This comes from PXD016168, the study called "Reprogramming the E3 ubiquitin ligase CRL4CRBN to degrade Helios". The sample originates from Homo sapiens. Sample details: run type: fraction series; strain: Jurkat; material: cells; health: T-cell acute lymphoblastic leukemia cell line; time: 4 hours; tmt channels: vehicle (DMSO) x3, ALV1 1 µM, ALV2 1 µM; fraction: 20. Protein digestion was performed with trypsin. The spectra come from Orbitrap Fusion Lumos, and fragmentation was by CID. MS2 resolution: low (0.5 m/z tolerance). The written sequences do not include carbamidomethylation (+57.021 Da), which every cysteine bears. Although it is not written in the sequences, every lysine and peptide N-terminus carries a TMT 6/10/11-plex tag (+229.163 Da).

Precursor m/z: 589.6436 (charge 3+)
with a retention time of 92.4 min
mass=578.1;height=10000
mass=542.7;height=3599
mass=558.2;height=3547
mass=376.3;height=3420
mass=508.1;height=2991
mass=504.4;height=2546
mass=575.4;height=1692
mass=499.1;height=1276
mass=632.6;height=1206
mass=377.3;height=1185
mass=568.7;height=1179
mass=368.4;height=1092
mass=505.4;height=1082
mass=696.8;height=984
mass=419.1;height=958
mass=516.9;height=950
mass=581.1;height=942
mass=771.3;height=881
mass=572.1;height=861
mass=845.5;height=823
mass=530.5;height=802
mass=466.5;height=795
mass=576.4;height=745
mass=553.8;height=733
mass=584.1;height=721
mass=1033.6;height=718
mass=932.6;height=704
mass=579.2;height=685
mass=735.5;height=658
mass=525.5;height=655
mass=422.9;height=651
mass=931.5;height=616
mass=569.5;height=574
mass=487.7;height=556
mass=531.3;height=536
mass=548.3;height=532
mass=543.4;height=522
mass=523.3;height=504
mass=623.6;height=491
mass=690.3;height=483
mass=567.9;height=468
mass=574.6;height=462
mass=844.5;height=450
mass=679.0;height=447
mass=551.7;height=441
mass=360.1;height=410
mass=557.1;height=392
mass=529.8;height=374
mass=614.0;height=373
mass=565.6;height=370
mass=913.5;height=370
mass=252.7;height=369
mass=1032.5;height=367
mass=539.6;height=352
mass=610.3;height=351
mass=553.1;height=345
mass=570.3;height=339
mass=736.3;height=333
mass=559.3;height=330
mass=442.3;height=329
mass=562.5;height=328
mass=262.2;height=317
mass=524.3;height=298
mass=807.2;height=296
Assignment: LWDEASTCAQK, confident, 99%
Elemental formula: C71[13C]8H125N17[15N]2O24S; Calculated mass: 1765.9075 Da; Share of listed intensity explained: 34%; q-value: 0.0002
Matched peaks:
mass=578.1;height=10000 (?)
mass=542.7;height=3599 (?)
mass=558.2;height=3547 (?)
mass=376.3;height=3420 (y(1))
mass=508.1;height=2991 (b(7)-H2O++)
mass=504.4;height=2546 (y(2))
mass=575.4;height=1692 (y(3))
mass=499.1;height=1276 (?)
mass=632.6;height=1206 (b(9)++)
mass=377.3;height=1185 (y(1) isotope)
mass=568.7;height=1179 (?)
mass=368.4;height=1092 (y(4)++)
mass=505.4;height=1082 (y(2) isotope)
mass=696.8;height=984 (b(10)++)
mass=419.1;height=958 (y(5)++)
mass=516.9;height=950 (b(7)++)
mass=581.1;height=942 (?)
mass=771.3;height=881 (?)
mass=572.1;height=861 (?)
mass=845.5;height=823 (?)
mass=530.5;height=802 (?)
mass=466.5;height=795 (?)
mass=576.4;height=745 (y(3) isotope)
mass=553.8;height=733 (?)
mass=584.1;height=721 (?)
mass=1033.6;height=718 (?)
mass=932.6;height=704 (?)
mass=579.2;height=685 (?)
mass=735.5;height=658 (y(4))
mass=525.5;height=655 (?)
mass=422.9;height=651 (?)
mass=931.5;height=616 (b(6))
mass=569.5;height=574 (?)
mass=487.7;height=556 (?)
mass=531.3;height=536 (?)
mass=548.3;height=532 (?)
mass=543.4;height=522 (?)
mass=523.3;height=504 (?)
mass=623.6;height=491 (?)
mass=690.3;height=483 (?)
mass=567.9;height=468 (?)
mass=574.6;height=462 (?)
mass=844.5;height=450 (b(5))
mass=679.0;height=447 (?)
mass=551.7;height=441 (?)
mass=360.1;height=410 (?)
mass=557.1;height=392 (?)
mass=529.8;height=374 (?)
mass=614.0;height=373 (?)
mass=565.6;height=370 (?)
mass=913.5;height=370 (?)
mass=252.7;height=369 (?)
mass=1032.5;height=367 (b(7))
mass=539.6;height=352 (?)
mass=610.3;height=351 (?)
mass=553.1;height=345 (?)
mass=570.3;height=339 (?)
mass=736.3;height=333 (y(4) isotope)
mass=559.3;height=330 (?)
mass=442.3;height=329 (?)
mass=562.5;height=328 (y(8)++)
mass=262.2;height=317 (?)
mass=524.3;height=298 (?)
mass=807.2;height=296 (?)